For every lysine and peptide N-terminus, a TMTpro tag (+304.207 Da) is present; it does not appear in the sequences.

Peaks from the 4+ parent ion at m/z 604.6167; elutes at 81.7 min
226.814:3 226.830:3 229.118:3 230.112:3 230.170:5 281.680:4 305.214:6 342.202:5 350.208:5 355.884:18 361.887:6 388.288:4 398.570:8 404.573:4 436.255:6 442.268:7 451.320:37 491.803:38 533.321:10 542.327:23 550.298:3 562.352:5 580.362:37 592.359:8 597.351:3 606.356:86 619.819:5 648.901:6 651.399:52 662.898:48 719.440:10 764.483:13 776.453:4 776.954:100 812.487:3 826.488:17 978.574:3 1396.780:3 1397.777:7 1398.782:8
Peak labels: 451.320 y1; 580.362 y2; 651.399 y3; 764.483 y4; 978.574 y6; 436.255 b1; 550.298 b2; 491.803 b3++; 542.327 b4++; 606.356 b5++; 662.898 b6++; 719.440 b7++; 776.954 b8++; 826.488 b9++; 562.352 y2-H2O; 281.680 y2-H2O++; 533.321 b4-H2O++; 597.351 b5-H2O++; 229.118 internal ID; 230.112 internal TQ; 342.202 internal LID; 776.453 internal NKTQ; 305.214 cleaved tag
Peptide call: MNKTQLIDVIAEK
P(correct): 0.99
Share of listed intensity explained: 83%
Bonds covered: 12 of 12
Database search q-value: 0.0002
Precursor neutral mass: 2414.438 Da
Order taken from the database: none

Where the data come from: Digestion protease: trypsin. Tandem mass spectra were obtained on Orbitrap Fusion Lumos.